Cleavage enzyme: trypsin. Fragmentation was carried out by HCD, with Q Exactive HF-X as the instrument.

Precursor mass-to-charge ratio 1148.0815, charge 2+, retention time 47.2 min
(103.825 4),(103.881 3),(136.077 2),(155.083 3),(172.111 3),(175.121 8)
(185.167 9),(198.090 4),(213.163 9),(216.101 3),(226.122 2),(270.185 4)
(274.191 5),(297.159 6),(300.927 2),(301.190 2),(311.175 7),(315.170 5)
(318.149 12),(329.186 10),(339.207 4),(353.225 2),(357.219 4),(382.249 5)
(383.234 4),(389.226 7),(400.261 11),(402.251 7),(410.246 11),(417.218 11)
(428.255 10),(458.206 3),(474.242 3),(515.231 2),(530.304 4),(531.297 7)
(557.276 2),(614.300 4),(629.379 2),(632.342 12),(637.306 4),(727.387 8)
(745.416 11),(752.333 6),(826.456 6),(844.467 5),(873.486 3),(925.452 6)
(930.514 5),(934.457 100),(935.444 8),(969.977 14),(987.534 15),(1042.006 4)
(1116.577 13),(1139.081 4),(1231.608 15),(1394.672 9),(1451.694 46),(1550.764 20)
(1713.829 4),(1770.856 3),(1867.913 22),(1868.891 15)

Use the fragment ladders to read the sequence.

Precursor record: m/z 1148.0815 | charge 2+ | neutral mass 2294.148 Da.

y ladder as read from the C-terminus, with water plus a proton (19.018) as the base:
y1 175.121: +156.103 = R
y2 274.191: +99.070 = V
y3 402.251: +128.060 = Q
y4 531.297: +129.046 = E
y5 632.342: +101.045 = T
y7 873.486: +241.144 = tentatively L/I + Q, order unknown
y8 930.514: +57.028 = G
y9 987.534: +57.020 = G
y10 1116.577: +129.043 = E
y11 1231.608: +115.031 = D
y12 1394.672: +163.064 = Y
y13 1451.694: +57.022 = G
y14 1550.764: +99.070 = V
y15 1713.829: +163.065 = Y
y16 1770.856: +57.027 = G
y17 1867.913: +97.057 = P
From the final y ion to the full peptide (MH+): 427.24 = a gap, left open

b ions, from the N-terminus, starting at a proton (1.007):
b2 213.163: +212.156 = tentatively L/I + V, order unknown
b3 270.185: +57.022 = G
b4 357.219: +87.034 = S
b5 428.255: +71.036 = A
b(n) 844.467: +416.212 = a gap, left open

Together the steps give <gap 212.156>GSAPGYVGYDEGG<gap 241.144>TEQVR, with each open stretch written as its mass.

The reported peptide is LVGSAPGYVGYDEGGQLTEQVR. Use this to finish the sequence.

- LV: calculated 212.152, observed 212.156
- QL: calculated 241.143, observed 241.144
Calculated mass 2294.118 Da; observed 2294.148 Da.

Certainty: 99%
Assigned peaks: 136.08 Y immonium; 155.08 internal-PG; 175.12 y1; 185.17 a2; 198.09 internal-GSA-H2O; 213.16 b2; 216.10 internal-GSA; 226.12 internal-APG; 270.19 b3; 274.19 y2; 315.17 internal-VGSA; 318.15 internal-PGY; 339.21 b4-H2O; 357.22 b4; 400.26 a5; 402.25 y3; 410.25 b5-H2O; 417.22 internal-PGYV; 428.26 b5; 474.24 internal-PGYVG; 531.30 y4; 632.34 y5; 637.31 internal-PGYVGY; 727.39 b8-H2O; 826.46 b9-H2O; 844.47 b9; 873.49 y7; 925.45 y17-H2O^2; 930.51 y8; 934.46 y17^2; 969.98 y18^2; 987.53 y9; 1042.01 y20^2; 1116.58 y10; 1139.08 parent-H2O^2; 1231.61 y11; 1394.67 y12; 1451.69 y13; 1550.76 y14; 1713.83 y15; 1770.86 y16; 1867.91 y17